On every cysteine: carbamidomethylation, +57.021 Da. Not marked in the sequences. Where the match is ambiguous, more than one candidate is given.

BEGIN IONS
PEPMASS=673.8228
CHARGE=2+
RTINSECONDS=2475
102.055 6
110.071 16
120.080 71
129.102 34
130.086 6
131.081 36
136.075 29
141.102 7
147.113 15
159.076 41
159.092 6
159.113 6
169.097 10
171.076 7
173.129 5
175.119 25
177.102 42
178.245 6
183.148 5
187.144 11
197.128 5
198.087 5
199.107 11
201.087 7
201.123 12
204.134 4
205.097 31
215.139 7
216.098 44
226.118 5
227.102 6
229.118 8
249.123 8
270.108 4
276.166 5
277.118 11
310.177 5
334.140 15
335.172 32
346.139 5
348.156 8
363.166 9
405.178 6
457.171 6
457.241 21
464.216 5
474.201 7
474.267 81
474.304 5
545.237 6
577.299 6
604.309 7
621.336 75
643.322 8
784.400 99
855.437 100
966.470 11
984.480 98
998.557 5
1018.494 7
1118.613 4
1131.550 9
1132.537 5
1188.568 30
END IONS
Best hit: SAGFEAYFPTTR
Match probability: 99%
Molecular formula: C62H87N15O19 | Monoisotopic mass: 1345.6303 Da | Precursor error: +0.6 ppm | Neutral mass: 1345.631 Da | Stretches of unproven order: S1-A2, P9-T10
Peak identities: immonium E at 102.055 | immonium F at 120.080 | a(2) at 131.081 | immonium Y at 136.075 | b(2) at 159.076 | y(1) at 175.119 | int. GF-CO at 177.102 | b(3)-H2O at 198.087 | int. PT at 199.107 | int. EA at 201.087 | int. GF at 205.097 | b(3) at 216.098 | int. FE-CO at 249.123 | y(2) at 276.166 | int. FE at 277.118 | int. GFE at 334.140 | a(4) at 335.172 | int. FEA at 348.156 | b(4) at 363.166 | int. AGFE at 405.178 | y(4)-NH3 at 457.241 | b(5)-H2O at 474.201 | y(4) at 474.267 | b(6)-H2O at 545.237 | y(5)-NH3 at 604.309 | y(5) at 621.336 | y(6) at 784.400 | y(7) at 855.437 | y(8)-H2O at 966.470 | y(8) at 984.480 | y(9) at 1131.550 | y(10) at 1188.568

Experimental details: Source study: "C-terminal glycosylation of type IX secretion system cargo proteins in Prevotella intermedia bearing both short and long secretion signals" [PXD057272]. Organism: Prevotella intermedia ATCC 25611 = DSM 20706. Sample details: strain: ATCC 25611; medium: brain-heart infusion and tryptic soy broth with hemin, vitamin K and cysteine; time: 24 h growth. Cleaved with trypsin. MS/MS acquired on Orbitrap Fusion Lumos.